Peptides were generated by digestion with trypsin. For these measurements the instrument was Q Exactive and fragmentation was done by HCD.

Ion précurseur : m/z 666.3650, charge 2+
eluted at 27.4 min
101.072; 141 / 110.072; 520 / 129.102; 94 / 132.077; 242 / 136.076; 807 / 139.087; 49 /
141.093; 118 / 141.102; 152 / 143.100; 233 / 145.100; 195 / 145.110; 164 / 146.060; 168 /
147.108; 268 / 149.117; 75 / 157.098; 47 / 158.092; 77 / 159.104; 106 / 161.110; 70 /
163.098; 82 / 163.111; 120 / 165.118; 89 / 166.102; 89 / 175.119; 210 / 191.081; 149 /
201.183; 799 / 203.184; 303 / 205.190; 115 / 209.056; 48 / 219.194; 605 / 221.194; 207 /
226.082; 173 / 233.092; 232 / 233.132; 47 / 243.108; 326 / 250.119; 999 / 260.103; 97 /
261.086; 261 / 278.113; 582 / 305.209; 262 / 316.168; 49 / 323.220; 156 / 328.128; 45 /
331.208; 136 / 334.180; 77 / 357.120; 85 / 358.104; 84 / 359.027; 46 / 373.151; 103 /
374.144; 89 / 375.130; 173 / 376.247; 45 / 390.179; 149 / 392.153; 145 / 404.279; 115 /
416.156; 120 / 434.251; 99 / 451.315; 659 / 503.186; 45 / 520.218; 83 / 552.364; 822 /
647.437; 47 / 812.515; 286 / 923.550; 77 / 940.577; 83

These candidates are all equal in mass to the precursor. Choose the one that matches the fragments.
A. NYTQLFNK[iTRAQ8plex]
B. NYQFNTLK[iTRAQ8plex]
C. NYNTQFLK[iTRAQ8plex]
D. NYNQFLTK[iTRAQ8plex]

D, namely NYNQFLTK[iTRAQ8plex]. Matching b and y ions: 2 for A, 2 for B, 4 for C and 7 for D.

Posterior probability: 98%
Annotation: immonium Q = 101.07, immonium Y = 136.08, a2 = 250.12, b2-H2O = 260.10, b2-NH3 = 261.09, b2 = 278.11, whole tag = 305.21, b3-H2O = 374.14, b3-NH3 = 375.13, internal-NQF = 390.18, b3 = 392.15, y1 = 451.32, b4-NH3 = 503.19, b4 = 520.22, y2 = 552.36, y3-H2O = 647.44, y4 = 812.52, y5-NH3 = 923.55, y5 = 940.58